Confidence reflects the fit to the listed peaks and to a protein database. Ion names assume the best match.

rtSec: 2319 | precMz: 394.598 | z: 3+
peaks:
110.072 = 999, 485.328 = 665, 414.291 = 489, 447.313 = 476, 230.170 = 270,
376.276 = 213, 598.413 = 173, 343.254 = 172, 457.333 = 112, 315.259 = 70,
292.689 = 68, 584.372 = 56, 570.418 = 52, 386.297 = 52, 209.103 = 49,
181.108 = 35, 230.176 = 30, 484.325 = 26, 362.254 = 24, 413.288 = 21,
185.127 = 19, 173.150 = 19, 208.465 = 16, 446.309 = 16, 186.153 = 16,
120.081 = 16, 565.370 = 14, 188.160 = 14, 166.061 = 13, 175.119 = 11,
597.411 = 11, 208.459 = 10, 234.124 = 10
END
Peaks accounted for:
m/z 110.072: immonium H
m/z 485.328: b(3)
m/z 414.291: b(2)
m/z 447.313: y(2)
m/z 230.170: whole tag
m/z 376.276: y(1)
m/z 598.413: b(4)
m/z 343.254: b(1)
m/z 457.333: a(3)
m/z 315.259: a(1)
m/z 292.689: y(3)^2
m/z 584.372: y(3)
m/z 570.418: a(4)
m/z 386.297: a(2)
m/z 209.103: internal HA
m/z 181.108: internal HA-CO
m/z 185.127: internal AL
Proposed peptide: [TMT6plex]-LAALHAK[TMT6plex] - firm
Modified residues: a TMT 6/10/11-plex tag on the N-terminus and a TMT 6/10/11-plex tag on K7; Protein's organism: Homo sapiens; Precursor neutral mass: 1180.772 Da

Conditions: The specimen is from Homo sapiens. Conditions of this sample: run type: fraction series; material: cells; fraction: 7. The protein sample was treated with trypsin for digestion. MS instrument: Q Exactive HF | fragmentation: HCD.